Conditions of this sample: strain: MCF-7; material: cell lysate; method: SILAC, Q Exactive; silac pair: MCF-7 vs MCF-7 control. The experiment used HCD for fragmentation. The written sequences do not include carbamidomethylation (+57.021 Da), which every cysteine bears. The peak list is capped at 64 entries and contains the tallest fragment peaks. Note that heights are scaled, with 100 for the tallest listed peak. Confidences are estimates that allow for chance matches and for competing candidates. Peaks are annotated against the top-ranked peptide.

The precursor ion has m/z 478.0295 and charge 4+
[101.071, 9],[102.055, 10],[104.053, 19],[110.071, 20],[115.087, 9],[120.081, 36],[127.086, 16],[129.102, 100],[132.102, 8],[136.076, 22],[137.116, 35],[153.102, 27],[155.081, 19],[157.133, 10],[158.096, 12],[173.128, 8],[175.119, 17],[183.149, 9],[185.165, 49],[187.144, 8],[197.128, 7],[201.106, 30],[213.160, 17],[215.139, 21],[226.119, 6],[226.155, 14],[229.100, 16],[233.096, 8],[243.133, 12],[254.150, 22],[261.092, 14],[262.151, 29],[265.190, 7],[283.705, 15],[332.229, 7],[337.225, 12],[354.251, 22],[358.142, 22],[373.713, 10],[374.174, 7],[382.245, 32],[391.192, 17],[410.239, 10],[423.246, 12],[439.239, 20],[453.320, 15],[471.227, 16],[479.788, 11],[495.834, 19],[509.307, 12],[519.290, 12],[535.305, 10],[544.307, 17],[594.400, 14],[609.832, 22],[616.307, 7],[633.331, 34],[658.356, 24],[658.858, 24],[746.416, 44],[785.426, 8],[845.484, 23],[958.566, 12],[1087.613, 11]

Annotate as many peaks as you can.
175.119	y1 +R
262.151	y2 +S
391.192	y3 +E
519.290	y4 +K
633.331	y5 +N
746.416	y6 +L
373.713	y6++
845.484	y7 +V
423.246	y7++
958.566	y8 +I
479.788	y8++
1087.613	y9 +E
544.307	y9++
609.832	y10++ +M
658.356	y11++ +P
439.239	y11+++
213.160	b2 +IV
594.400	b6
616.307	y5-NH3
535.305	y9-H2O++
337.225	b7-H2O++
185.165	a2
254.150	int. PGV
358.142	int. PME
374.174	int. MEI
382.245	int. VKPG
471.227	int. PMEI
102.055	immonium E
104.053	immonium M
658.858	y11++ 13C

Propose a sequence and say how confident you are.
IVKPGVPMEIVLNKESR
Conf.: secure
Other possibilities: -

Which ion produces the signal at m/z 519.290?
The peak at m/z 519.290 is the ion y4, which here means the last 4 residues (KESR), charge 1+.

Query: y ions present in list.
y1, y2, y3, y4, y5, y6, y7, y8, y9, y10 and y11.

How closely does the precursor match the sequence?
+1.2 ppm, based on a calculated m/z of 478.0289.